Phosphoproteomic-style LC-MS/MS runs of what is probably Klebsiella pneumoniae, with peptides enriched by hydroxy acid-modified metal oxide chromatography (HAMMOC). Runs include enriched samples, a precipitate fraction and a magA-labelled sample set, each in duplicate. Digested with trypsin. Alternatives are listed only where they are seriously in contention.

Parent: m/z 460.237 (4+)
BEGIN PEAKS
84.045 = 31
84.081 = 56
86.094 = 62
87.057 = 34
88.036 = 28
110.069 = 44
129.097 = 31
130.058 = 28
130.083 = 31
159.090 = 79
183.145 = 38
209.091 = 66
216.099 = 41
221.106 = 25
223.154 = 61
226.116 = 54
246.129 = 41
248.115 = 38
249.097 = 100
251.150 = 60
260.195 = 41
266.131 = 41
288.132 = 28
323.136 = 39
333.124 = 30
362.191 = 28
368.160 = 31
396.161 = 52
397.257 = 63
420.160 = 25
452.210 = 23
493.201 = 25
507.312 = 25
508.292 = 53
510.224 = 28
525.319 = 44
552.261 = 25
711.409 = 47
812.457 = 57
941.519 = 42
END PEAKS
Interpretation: NDNKPLSQETWQHLK
Assignment confidence: high
Mods: none; Formula: C80H124N24O26; Monoisotopic mass: 1836.9119 Da; Bonds covered: 6 of 14; Observed mass: 1836.919 Da
Identified fragments: 260.195 y2; 397.257 y3; 525.319 y4; 711.409 y5; 812.457 y6; 941.519 y7; 130.083 y1-NH3; 507.312 y4-H2O; 508.292 y4-NH3; 552.261 b5-NH3; 87.057 a1; 452.210 internal WQH; 84.045 imm. E-H2O; 84.081 imm. K-NH3; 86.094 imm. L/I; 110.069 imm. H; 159.090 imm. W